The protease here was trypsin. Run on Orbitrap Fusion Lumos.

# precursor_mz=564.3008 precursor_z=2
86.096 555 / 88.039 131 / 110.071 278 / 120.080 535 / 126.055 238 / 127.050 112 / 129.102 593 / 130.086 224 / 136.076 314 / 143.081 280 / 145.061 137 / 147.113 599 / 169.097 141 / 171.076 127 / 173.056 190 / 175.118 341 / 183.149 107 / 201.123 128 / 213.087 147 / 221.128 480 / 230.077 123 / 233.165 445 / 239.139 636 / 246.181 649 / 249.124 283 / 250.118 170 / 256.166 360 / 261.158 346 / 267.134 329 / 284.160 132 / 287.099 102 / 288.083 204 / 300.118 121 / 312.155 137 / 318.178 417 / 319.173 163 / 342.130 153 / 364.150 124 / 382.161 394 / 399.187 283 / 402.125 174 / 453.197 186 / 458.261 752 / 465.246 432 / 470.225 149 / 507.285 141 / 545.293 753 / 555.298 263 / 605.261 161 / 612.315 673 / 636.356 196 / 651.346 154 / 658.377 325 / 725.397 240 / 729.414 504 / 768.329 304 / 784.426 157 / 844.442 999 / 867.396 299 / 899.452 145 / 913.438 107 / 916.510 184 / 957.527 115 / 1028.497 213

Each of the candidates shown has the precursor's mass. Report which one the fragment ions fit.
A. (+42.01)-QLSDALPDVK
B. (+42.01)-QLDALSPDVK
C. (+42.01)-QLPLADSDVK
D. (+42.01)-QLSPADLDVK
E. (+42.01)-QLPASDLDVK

B
Matched b and y ions: 7 for A, 12 for B, 6 for C, 6 for D and 6 for E.

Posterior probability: 85%
Assignments: {"y1": 147.113, "y2": 246.181, "y4": 458.261, "y5": 545.293, "y6": 658.377, "y7": 729.414, "y8": 844.442, "y9": 957.527, "b1": 171.076, "b2": 284.160, "b3": 399.187, "b4": 470.225, "y1-H2O": 129.102, "y1-NH3": 130.086, "b2-NH3": 267.134, "b3-NH3": 382.161, "b4-NH3": 453.197, "a1": 143.081, "a2": 256.166, "prec-H2O^2": 555.298, "internal LS": 201.123, "internal PD": 213.087, "internal SPD": 300.118, "internal PDV": 312.155, "immonium L/I": 86.096, "immonium D": 88.039}